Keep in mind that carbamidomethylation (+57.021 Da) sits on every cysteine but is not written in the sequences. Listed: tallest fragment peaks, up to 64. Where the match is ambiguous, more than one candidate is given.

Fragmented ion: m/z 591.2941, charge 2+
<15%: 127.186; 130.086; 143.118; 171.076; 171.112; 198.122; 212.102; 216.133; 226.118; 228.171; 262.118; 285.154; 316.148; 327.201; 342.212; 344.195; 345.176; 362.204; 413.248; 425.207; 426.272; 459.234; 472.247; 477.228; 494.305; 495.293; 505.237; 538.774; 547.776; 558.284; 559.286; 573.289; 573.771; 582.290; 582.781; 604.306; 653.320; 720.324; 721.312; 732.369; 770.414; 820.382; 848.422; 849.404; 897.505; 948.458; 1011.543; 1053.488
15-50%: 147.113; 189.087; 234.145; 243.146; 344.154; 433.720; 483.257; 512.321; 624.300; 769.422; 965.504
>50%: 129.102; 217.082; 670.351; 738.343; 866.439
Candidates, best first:
1) SEVKNFDQSK (confidence 99%)
Mods: none | Chemical formula: C50H80N14O19 | Matched intensity: 68% | Cleavages seen: 9 of 9 | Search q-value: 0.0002 | Protein match: Thymosin beta-4 (tmsb4, A0A2B4SEM4) | Position in protein: 49-58
Annotation:
y1 147.113
y2 234.145
y3 362.204
y4 477.228
y5 624.300
y6 738.343
y7 866.439
y7(2+) 433.720
y8 965.504
y8(2+) 483.257
y9(2+) 547.776
b2 217.082
b3 316.148
b5 558.284
b7 820.382
y1-H2O 129.102
y1-NH3 130.086
y2-H2O 216.133
y3-H2O 344.195
y3-NH3 345.176
y6-H2O 720.324
y6-NH3 721.312
y7-H2O 848.422
y7-NH3 849.404
y7-NH3(2+) 425.207
y9-H2O(2+) 538.774
a2 189.087
precursor-H2O(2+) 582.290
precursor-NH3(2+) 582.781
int VK 228.171
int KN 243.146
int NF 262.118
int VKN 342.212
int KNFD 505.237

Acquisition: The biological source of the sample is Stylophora pistillata. Sample details: material: whole body tissue; treatment: seawater pCO2 ~480 ppm (control); time: 62 days; medium: seawater at 28 C; method: Q Exactive HF, label-free. Peptides were produced with trypsin as the protease. Fragmented using HCD.